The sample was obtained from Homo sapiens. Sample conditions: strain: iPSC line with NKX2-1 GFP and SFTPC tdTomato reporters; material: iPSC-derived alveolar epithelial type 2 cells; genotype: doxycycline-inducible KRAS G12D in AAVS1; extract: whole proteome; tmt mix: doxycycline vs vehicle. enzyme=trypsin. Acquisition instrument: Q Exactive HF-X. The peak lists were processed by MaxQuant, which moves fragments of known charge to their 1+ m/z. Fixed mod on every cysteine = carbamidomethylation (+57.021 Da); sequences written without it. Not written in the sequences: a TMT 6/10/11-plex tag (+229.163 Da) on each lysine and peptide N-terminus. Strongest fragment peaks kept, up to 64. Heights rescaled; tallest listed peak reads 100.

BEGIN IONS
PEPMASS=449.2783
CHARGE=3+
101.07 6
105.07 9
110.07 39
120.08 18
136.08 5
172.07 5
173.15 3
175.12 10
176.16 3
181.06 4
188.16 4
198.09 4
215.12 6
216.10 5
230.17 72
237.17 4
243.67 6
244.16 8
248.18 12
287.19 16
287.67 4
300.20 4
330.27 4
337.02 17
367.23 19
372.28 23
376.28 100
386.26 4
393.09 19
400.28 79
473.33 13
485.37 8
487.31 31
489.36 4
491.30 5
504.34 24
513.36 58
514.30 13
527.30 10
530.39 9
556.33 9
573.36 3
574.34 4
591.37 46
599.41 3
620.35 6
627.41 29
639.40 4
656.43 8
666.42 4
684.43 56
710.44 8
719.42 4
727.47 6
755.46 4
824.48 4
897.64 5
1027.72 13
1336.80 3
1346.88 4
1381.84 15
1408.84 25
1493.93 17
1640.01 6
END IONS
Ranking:
- GLLNGASQK, probability 0.99
Modified residues: only the fixed ones
Error: -0.0 ppm
Explained intensity: 63%
Cleavages seen: 8 of 8
Protein: Splicing factor 3B subunit 3 (SF3B3, Q15393)
Protein positions: 1080-1088
Protein's organism: Homo sapiens
Measured neutral mass: 1344.813 Da
Order not fixed by the main ion series: none
Annotated peaks:
ion	m/z
y1	376.28
b2	400.28
intact tag	230.17
b3	513.36
b5	684.43
y3	591.37
y2-NH3	487.31
b4	627.41
y2	504.34
a2	372.28
b1	287.19
y2-NH3 2+	244.16
a3	485.37
a5	656.43
a6	727.47
imm(Q)	101.07
SQ internal	216.10
NG internal	172.07
y3-NH3 2+	287.67
y5	719.42
b7-H2O	824.48
b6	755.46
SQ-H2O internal	198.09
b5-H2O	666.42
y3-NH3	574.34
a4	599.41
y3-H2O	573.36